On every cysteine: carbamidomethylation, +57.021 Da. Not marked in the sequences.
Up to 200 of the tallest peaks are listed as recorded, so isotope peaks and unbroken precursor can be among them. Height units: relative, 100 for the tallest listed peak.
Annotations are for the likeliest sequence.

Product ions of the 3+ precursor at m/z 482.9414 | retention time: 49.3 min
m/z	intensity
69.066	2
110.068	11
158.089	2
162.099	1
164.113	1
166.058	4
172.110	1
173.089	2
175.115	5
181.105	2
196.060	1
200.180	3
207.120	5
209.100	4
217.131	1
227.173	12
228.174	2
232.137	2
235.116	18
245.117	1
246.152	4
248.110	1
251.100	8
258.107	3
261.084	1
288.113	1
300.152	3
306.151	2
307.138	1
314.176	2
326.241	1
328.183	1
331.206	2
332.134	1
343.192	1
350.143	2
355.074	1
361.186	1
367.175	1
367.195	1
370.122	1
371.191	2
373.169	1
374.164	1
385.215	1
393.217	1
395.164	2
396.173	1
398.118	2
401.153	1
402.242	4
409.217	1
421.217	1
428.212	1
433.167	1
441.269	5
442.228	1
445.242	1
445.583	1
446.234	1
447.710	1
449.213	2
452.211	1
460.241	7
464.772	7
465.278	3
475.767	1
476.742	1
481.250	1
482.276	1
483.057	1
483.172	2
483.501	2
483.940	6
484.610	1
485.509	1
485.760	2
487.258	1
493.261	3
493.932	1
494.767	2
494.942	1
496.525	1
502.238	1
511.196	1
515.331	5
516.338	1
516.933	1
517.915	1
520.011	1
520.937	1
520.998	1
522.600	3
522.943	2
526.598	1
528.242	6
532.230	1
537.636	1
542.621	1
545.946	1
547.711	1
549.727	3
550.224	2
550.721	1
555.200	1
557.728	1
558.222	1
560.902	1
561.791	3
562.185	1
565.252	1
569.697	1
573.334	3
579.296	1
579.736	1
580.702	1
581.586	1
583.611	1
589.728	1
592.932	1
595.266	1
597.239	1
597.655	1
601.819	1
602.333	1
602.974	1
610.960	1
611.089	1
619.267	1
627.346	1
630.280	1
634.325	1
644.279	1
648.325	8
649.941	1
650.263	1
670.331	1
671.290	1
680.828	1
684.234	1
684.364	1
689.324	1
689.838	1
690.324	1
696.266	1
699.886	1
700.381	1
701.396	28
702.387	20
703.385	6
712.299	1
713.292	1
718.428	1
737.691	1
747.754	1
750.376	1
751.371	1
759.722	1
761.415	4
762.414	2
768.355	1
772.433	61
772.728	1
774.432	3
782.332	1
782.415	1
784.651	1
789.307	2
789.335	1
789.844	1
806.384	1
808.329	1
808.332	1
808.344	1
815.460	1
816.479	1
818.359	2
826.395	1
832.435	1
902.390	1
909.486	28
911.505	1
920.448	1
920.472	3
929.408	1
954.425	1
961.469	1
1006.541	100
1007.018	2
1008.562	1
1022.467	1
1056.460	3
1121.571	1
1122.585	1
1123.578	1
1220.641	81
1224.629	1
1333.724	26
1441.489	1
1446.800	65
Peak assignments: 175.115 y1+ | 232.137 y2+ | 331.206 y3+ | 402.242 y4+ | 515.331 y5+ | 701.396 y7+ | 772.433 y8+ | 909.486 y9+ | 1006.541 y10+ | 1121.571 y11+ | 1220.641 y12+ | 1333.724 y13+ | 445.242 y13+++ | 227.173 b2+ | 326.241 b3+ | 441.269 b4+ | 158.089 y1-NH3+ | 314.176 y3-NH3+ | 385.215 y4-NH3+ | 627.346 y6-NH3+ | 684.364 y7-NH3+ | 446.234 y9-H2O++ | 494.767 y10-H2O++ | 601.819 y12-H2O++ | 393.217 b8-H2O++ | 1446.800 p+ | 258.107 int(AGE) | 300.152 int(GEI) | 328.183 int(IVD) | 350.143 int(DPH) | 371.191 int(AGEI) | 395.164 int(HAGE) | 449.213 int(VDPH) | 110.068 Imm-H | 228.174 b2+ 13C | 516.338 y5+ 13C
Top candidate: IIVDPHAGEIAVGR (confidence 99%)
Mods: none | Theoretical neutral mass: 1445.7991 Da | Precursor mass error: +2.3 ppm | Backbone bonds with an ion: 12 of 13 | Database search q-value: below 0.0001 | Order taken from the database: G8-E9

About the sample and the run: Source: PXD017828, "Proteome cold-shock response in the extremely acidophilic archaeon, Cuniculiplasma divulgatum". This sample is of Cuniculiplasma divulgatum origin. The study asks how the acidophilic archaeon Cuniculiplasma divulgatum responds to a short cold shock. Triplicate exponential cultures grown at 37 °C were split; one half was placed at 0 °C for 3 h while the other half stayed at 37 °C, and intracellular proteomes were compared by label-free quantification. Cells bead-beaten in ammonium bicarbonate with protease inhibitors; RapiGest denaturation, DTT/iodoacetamide, overnight trypsin digestion; glycophosphorylase B standard spiked; nanoACQUITY UPLC with SYNAPT G2-Si label-free quantification. Recorded for this sample: strain: S5 (JCM 30642T); material: cells; medium: modified DSMZ medium 88. Proteins were subjected to digestion with trypsin.